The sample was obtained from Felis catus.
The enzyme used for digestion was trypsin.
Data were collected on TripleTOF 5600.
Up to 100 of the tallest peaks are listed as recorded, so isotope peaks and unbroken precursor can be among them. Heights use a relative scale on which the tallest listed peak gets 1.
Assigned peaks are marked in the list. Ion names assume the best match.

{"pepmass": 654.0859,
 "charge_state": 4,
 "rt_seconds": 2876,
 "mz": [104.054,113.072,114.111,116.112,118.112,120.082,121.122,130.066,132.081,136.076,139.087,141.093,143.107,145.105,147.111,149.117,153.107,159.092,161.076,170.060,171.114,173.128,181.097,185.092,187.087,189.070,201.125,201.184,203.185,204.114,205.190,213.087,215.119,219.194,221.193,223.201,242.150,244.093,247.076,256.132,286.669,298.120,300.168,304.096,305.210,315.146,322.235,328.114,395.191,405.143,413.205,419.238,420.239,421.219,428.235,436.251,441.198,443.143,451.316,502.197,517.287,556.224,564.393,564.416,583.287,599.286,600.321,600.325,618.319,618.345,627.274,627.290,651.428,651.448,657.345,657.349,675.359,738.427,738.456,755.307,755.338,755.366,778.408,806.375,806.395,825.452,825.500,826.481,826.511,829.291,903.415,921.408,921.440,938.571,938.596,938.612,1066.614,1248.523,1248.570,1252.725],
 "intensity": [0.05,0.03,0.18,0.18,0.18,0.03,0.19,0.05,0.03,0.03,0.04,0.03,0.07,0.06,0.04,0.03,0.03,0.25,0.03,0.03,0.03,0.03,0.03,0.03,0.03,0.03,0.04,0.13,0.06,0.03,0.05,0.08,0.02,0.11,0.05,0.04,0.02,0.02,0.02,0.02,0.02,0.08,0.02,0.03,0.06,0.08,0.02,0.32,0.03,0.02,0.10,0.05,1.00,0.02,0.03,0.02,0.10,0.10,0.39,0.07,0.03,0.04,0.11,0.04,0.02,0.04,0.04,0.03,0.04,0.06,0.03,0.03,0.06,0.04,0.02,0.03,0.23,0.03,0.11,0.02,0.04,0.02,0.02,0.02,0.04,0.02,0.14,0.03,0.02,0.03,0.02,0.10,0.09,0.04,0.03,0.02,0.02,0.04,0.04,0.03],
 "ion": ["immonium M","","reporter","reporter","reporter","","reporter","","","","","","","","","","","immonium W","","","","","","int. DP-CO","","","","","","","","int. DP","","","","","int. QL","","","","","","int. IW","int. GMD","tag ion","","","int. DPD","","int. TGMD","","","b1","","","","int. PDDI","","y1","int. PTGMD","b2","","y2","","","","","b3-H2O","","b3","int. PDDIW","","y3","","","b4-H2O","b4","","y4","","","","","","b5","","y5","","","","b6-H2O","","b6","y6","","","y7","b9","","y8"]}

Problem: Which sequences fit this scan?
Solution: [+304.2054]-DPTGMDPDDIWQLSSSLK[+304.2054] (confident)

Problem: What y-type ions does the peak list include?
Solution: y1, y2, y3, y4, y5, y6, y7 and y8.

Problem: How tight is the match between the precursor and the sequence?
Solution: The error is -4.1 ppm, given a calculated m/z of 654.0886.

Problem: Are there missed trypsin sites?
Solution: Missed sites: 0.